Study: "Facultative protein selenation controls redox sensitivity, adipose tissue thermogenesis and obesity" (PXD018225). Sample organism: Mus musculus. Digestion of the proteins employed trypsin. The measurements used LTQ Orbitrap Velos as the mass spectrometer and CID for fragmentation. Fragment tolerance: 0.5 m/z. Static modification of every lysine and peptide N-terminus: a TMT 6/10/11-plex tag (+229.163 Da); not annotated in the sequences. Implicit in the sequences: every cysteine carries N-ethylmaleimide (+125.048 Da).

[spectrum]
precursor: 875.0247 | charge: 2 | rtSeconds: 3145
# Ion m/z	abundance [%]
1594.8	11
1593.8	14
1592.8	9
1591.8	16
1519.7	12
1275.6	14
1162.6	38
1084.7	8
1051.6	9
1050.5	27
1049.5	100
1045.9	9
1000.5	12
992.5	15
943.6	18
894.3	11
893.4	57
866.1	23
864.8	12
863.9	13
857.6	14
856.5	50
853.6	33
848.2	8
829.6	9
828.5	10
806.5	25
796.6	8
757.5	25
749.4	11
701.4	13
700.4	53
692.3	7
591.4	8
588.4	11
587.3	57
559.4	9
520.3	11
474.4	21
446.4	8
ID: PFLIGVSGGTASGK, probability 99%
Modified residues: only the fixed ones | Backbone bonds with an ion: 10 of 13 | Precursor neutral mass: 1748.035 Da | Order taken from the database: P1-F2, S12-K14
Fragment ions:
446.4  a2
474.4  b2
520.3  y3
559.4  a3
587.3  b3
588.4  b3 isotope
591.4  y4
692.3  y5
700.4  b4
701.4  b4 isotope
749.4  y6
757.5  b5
806.5  y7
828.5  a6
856.5  b6
857.6  b6 isotope
866.1  precursor-H2O++
893.4  y8
894.3  y8 isotope
943.6  b7
992.5  y9
1000.5  b8
1049.5  y10
1050.5  y10 isotope
1162.6  y11
1275.6  y12